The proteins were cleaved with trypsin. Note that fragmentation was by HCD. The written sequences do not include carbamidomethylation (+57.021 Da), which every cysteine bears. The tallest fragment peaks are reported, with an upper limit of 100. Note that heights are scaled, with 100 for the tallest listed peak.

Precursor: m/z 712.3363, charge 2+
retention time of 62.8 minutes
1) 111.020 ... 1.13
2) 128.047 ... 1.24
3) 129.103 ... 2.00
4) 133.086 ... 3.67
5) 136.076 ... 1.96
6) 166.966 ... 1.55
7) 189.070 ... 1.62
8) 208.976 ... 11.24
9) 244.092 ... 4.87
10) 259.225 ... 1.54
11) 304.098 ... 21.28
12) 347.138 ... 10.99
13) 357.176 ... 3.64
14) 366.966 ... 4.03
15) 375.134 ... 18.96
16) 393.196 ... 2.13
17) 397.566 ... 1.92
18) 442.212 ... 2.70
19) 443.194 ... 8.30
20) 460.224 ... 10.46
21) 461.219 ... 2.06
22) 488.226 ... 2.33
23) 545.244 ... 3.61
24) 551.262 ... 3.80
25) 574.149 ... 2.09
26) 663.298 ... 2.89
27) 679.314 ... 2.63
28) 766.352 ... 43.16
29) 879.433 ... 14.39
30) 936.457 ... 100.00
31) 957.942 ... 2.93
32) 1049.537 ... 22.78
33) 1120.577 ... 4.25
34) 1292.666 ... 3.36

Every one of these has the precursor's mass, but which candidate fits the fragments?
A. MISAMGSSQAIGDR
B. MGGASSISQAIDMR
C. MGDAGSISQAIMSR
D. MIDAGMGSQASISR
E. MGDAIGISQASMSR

E. Ion matches (b and y): 0 for A, 1 for B, 6 for C, 2 for D and 13 for E.

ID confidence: 99%
Peak annotations: {"189.07": "b2", "244.09": "int. GDA", "304.10": "b3", "347.14": "a4", "357.18": "int. GDAI", "375.13": "b4", "393.20": "y3", "460.22": "y9-NH3(2+)", "488.23": "b5", "545.24": "b6", "551.26": "y5", "679.31": "y6", "766.35": "y7", "879.43": "y8", "936.46": "y9", "1049.54": "y10", "1120.58": "y11"}